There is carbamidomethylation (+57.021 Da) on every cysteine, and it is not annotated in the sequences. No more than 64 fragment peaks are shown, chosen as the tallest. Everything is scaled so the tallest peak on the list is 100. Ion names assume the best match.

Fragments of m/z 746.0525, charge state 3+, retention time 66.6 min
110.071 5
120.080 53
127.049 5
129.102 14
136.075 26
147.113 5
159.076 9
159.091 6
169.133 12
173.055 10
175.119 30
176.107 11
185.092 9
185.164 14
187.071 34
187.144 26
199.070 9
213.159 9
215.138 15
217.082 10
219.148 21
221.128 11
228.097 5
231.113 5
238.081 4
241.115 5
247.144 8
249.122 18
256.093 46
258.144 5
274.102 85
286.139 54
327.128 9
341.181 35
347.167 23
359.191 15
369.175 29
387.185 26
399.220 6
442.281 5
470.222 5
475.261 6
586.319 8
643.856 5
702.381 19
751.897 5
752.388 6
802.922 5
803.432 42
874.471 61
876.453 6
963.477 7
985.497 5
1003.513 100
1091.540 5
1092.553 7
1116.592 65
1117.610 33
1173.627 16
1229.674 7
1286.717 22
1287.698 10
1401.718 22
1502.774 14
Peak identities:
y9: 1003.513
b3: 274.102
y10: 1116.592
y8: 874.471
int(DGL): 286.139
Imm-F: 120.080
b3-H2O: 256.093
y7: 803.432
y1: 175.119
b4-H2O: 369.175
int(TI-CO): 187.144
b4: 387.185
y3: 347.167
y13: 1401.718
y12: 1286.717
int(VF-CO): 219.148
y6: 702.381
int(FT): 249.122
int(TI): 215.138
a4: 359.191
y14: 1502.774
int(IV-CO): 185.164
int(FT-CO): 221.128
b2: 173.055
int(DT): 217.082
int(DT-H2O): 199.070
int(IV): 213.159
int(VF): 247.144
y11: 1229.674
y4: 475.261
int(DGLL): 399.220
y14(2+): 751.897
y12(2+): 643.856
int(FT-H2O): 231.113
y9-H2O: 985.497
Peptide: GDTIVFTTDGLLEATNLKGDR, probability 99%
Explained intensity: 74%; Bond coverage: 15 of 20; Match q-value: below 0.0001; Residues whose order the peaks leave open: G1-D2, V5-T7, N16-L17, G19-D20

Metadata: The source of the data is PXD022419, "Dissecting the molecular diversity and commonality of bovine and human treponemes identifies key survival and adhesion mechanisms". Experimental condition: material: cell pellet. The proteins were cleaved with trypsin. Instrument used: Q Exactive.